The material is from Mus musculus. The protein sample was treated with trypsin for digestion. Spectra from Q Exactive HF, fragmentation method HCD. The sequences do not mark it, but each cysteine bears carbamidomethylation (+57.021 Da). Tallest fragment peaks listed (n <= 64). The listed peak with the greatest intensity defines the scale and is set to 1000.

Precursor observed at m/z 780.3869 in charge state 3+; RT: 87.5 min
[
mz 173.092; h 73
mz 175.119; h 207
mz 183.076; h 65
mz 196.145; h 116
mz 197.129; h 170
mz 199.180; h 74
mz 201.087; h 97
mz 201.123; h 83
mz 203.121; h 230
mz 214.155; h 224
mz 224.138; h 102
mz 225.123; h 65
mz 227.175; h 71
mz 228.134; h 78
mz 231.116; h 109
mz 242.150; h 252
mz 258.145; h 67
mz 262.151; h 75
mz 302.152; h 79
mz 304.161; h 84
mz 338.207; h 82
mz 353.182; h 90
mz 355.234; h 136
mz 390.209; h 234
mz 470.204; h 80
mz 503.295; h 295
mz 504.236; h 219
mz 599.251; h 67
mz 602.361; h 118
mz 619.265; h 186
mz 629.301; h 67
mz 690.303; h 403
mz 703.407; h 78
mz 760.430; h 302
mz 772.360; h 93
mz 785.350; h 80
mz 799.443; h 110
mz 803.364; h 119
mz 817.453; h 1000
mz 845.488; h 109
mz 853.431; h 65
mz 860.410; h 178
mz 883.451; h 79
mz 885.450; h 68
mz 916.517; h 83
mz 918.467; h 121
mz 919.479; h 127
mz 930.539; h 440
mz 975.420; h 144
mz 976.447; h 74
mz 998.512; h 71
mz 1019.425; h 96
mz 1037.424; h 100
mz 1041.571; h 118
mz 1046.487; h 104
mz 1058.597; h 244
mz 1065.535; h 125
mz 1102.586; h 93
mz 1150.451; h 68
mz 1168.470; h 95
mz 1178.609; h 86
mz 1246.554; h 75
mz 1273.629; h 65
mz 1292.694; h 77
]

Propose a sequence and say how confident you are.
EATWESVSM[+15.9949]MLQLGGTVIGSAR - 0.95

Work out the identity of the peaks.
175.119 -> y1; 390.209 -> y4; 503.295 -> y5; 602.361 -> y6; 703.407 -> y7; 760.430 -> y8; 817.453 -> y9; 930.539 -> y10; 1058.597 -> y11; 201.087 -> b2; 803.364 -> b7; 1037.424 -> b9; 1168.470 -> b10; 799.443 -> y9-H2O; 1041.571 -> y11-NH3; 853.431 -> y17-NH3^2+; 183.076 -> b2-H2O; 470.204 -> b4-H2O; 599.251 -> b5-H2O; 785.350 -> b7-H2O; 1150.451 -> b10-H2O; 173.092 -> a2; 201.123 -> internal TV; 214.155 -> internal LQ-CO; 228.134 -> internal LGG; 242.150 -> internal LQ; 258.145 -> internal GTV; 355.234 -> internal LQL